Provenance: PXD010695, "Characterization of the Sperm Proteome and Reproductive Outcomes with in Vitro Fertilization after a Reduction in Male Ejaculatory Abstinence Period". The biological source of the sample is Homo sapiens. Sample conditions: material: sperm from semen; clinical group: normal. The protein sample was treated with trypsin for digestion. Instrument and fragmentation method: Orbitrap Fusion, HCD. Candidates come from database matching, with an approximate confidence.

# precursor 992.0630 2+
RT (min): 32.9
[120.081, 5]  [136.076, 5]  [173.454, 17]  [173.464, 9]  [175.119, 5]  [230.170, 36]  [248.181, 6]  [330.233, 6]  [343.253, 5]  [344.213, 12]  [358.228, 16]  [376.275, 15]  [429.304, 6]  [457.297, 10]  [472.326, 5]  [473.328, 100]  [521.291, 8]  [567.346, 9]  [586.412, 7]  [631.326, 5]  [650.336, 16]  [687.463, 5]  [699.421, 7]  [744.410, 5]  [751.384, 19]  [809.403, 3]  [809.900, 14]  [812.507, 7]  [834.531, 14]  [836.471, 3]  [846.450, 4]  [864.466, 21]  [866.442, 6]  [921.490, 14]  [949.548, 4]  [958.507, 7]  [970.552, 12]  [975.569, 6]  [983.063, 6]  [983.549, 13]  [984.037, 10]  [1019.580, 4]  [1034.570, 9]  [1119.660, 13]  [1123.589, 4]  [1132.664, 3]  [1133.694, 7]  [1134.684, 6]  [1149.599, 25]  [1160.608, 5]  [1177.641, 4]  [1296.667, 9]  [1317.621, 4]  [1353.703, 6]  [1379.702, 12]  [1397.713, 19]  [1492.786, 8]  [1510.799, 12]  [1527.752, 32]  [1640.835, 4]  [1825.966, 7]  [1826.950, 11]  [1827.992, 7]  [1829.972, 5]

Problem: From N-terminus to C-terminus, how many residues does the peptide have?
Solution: 13 amino acid residues.

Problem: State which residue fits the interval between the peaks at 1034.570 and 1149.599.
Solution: The gap is 115.029, which matches aspartate (D), residue mass 115.027.

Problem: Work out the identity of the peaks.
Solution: 376.275 = y1 +K[+229.1629], 473.328 = y2 +P, 586.412 = y3 +I, 687.463 = y4 +T, 834.531 = y5 +F, 949.548 = y6 +D, 1119.660 = y8 +GL, 358.228 = b1 +[+229.1629]-Q, 521.291 = b2 +Y, 650.336 = b3 +E, 751.384 = b4 +T, 864.466 = b5 +I, 921.490 = b6 +G, 1034.570 = b7 +L, 1149.599 = b8 +D, 1296.667 = b9 +F, 1397.713 = b10 +T, 1510.799 = b11 +I, 846.450 = b5-H2O, 1379.702 = b10-H2O, 1492.786 = b11-H2O, 330.233 = a1, 836.471 = a5, 983.063 = parent-H2O++, 983.549 = parent-NH3++, 120.081 = imm F, 136.076 = imm Y, 230.170 = intact tag

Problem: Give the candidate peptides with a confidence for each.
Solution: [+229.1629]-QYETIGLDFTIPK[+229.1629]
Est. probability: 99%

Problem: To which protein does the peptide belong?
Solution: Proteasome activator complex subunit 4 (PSME4, Q14997), residues 1086 to 1098.